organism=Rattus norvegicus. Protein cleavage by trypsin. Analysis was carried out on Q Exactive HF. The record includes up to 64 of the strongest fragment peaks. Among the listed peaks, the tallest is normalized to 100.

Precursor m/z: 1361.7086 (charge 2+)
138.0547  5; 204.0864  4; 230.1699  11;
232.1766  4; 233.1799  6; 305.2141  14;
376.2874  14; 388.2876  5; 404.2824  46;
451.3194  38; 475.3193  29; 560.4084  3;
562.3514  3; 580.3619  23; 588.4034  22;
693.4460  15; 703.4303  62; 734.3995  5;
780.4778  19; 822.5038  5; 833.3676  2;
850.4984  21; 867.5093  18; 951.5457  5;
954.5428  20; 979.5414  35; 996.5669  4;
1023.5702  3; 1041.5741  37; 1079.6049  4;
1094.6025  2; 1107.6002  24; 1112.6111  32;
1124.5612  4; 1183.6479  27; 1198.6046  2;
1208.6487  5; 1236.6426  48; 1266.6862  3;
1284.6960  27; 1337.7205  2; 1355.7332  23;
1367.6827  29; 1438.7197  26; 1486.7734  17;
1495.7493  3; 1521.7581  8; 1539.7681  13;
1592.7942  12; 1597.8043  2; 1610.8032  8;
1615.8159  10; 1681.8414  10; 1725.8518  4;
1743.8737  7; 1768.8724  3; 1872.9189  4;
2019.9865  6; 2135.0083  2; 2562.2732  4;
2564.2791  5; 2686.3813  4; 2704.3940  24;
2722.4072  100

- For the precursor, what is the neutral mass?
  By the relation M = (m/z − 1.00728) × 2, M is 2721.403 Da.

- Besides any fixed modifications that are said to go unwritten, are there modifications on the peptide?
  Yes, report a TMTpro tag on the N-terminus and a TMTpro tag on K20.

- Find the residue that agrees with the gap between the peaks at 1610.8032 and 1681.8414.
  Gap of 71.0382 observed, consistent with residue mass 71.0371 for alanine (A).

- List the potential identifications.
  [TMTpro]-VALDFEQEMATAASSSSLEK[TMTpro]
Certainty: very strong, 99%

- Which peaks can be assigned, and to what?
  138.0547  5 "unknown"; 204.0864  4 "unknown"; 230.1699  11 "unknown";
232.1766  4 "unknown"; 233.1799  6 "unknown"; 305.2141  14 "tag ion";
376.2874  14 "a1"; 388.2876  5 "unknown"; 404.2824  46 "b1";
451.3194  38 "y1"; 475.3193  29 "b2"; 560.4084  3 "a3";
562.3514  3 "y2-18"; 580.3619  23 "y2"; 588.4034  22 "b3";
693.4460  15 "y3"; 703.4303  62 "b4"; 734.3995  5 "unknown";
780.4778  19 "y4"; 822.5038  5 "a5"; 833.3676  2 "unknown";
850.4984  21 "b5"; 867.5093  18 "y5"; 951.5457  5 "a6";
954.5428  20 "y6"; 979.5414  35 "b6"; 996.5669  4 "unknown";
1023.5702  3 "y7-18"; 1041.5741  37 "y7"; 1079.6049  4 "a7";
1094.6025  2 "y8-18"; 1107.6002  24 "b7"; 1112.6111  32 "y8";
1124.5612  4 "y18^2"; 1183.6479  27 "y9"; 1198.6046  2 "unknown";
1208.6487  5 "a8"; 1236.6426  48 "b8"; 1266.6862  3 "y10-18";
1284.6960  27 "y10"; 1337.7205  2 "y11-18"; 1355.7332  23 "y11";
1367.6827  29 "b9"; 1438.7197  26 "b10"; 1486.7734  17 "y12";
1495.7493  3 "unknown"; 1521.7581  8 "b11-18"; 1539.7681  13 "b11";
1592.7942  12 "b12-18"; 1597.8043  2 "y13-18"; 1610.8032  8 "b12";
1615.8159  10 "y13"; 1681.8414  10 "b13"; 1725.8518  4 "y14-18";
1743.8737  7 "y14"; 1768.8724  3 "b14"; 1872.9189  4 "y15";
2019.9865  6 "y16"; 2135.0083  2 "y17"; 2562.2732  4 "unknown";
2564.2791  5 "unknown"; 2686.3813  4 "unknown"; 2704.3940  24 "unknown";
2722.4072  100 "prec"

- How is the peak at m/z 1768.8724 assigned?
  The peak at m/z 1768.8724 belongs to b14, i.e. the first 14 residues (VALDFEQEMATAAS), charge 1+.

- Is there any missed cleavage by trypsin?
  None.

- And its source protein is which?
  Actin, cytoplasmic 2 (Actg1, P63259), residues 219 to 238; it is shared, with other genes numbering 4.

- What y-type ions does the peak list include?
  y1, y2, y3, y4, y5, y6, y7, y8, y9, y10, y11, y12, y13, y14, y15, y16, y17 and y18.